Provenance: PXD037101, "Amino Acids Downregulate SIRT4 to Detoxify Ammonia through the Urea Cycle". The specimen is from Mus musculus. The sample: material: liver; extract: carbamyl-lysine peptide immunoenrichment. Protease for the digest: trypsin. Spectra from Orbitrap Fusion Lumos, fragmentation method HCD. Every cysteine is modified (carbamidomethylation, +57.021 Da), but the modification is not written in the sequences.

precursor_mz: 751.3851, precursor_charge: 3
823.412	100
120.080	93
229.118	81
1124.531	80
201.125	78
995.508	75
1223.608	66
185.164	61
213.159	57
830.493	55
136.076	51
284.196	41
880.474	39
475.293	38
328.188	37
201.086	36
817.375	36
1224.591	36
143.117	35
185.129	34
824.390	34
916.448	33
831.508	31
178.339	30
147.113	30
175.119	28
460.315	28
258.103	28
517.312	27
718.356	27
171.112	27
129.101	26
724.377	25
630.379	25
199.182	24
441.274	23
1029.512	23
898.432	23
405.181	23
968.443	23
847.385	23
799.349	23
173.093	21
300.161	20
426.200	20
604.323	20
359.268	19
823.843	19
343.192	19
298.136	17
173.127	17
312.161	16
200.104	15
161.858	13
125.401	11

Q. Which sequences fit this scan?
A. AEGISVEMVIVEDDSAFTVLK
Assignment confidence: confident

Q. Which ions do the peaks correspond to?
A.
F immonium: 120.080
y1-H2O: 129.101
y1: 147.113
a2: 173.093
b2: 201.086
b3: 258.103
y3: 359.268
y4: 460.315
b8: 817.375
y8: 880.474
b9-H2O: 898.432
b9: 916.448
y9: 995.508
b10: 1029.512
y10: 1124.531
y11: 1223.608

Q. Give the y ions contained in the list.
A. y1, y3, y4, y8, y9, y10 and y11.

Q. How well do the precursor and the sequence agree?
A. The theoretical m/z is 751.3837, which gives an error of +1.8 ppm.

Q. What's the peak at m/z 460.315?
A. That peak, m/z 460.315, is y4: the last 4 residues (TVLK), charge 1+.

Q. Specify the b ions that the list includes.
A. b2, b3, b8, b9 and b10.